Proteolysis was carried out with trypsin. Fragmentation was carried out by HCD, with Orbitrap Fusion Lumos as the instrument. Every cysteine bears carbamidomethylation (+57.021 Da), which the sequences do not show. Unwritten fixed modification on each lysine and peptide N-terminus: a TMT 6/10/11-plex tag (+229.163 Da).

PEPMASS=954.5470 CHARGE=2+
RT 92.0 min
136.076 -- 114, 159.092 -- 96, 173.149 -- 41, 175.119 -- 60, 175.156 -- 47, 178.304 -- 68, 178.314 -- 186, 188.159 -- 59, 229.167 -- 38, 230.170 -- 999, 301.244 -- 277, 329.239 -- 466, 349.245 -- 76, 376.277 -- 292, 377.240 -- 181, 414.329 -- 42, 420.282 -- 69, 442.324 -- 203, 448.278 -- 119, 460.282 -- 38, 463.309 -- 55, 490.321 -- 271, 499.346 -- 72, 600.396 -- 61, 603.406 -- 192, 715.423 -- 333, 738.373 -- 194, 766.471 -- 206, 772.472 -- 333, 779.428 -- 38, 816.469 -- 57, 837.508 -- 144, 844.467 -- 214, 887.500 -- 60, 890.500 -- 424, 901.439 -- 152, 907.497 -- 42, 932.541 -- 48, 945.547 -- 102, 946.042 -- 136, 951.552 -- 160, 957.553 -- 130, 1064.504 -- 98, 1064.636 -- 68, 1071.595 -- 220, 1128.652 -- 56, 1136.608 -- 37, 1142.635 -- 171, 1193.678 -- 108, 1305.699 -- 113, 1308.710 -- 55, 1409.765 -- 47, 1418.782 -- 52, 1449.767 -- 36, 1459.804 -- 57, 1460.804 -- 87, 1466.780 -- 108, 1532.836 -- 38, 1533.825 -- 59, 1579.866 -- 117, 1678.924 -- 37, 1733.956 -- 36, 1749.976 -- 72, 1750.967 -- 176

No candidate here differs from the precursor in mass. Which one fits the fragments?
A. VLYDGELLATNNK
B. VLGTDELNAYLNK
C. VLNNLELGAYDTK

Answer: B, VLGTDELNAYLNK.

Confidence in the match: high
Fragment matches:
- intact tag, 230.170
- b1, 329.239
- b5, 715.423
- y1, 376.277
- a1, 301.244
- y2, 490.321
- b8, 1071.595
- b6, 844.467
- y4, 766.471
- b2, 442.324
- y3, 603.406
- b9, 1142.635
- y6, 951.552
- y5, 837.508
- precursor-NH3++, 946.042
- b7, 957.553
- y12, 1579.866
- Imm-Y, 136.076
- b10, 1305.699
- y11, 1466.780
- y8, 1193.678
- precursor-H2O++, 945.547
- b3, 499.346
- y7, 1064.636
- b4, 600.396
- a6, 816.469
- y9, 1308.710
- b11, 1418.782
- y10, 1409.765
- a2, 414.329
- b12, 1532.836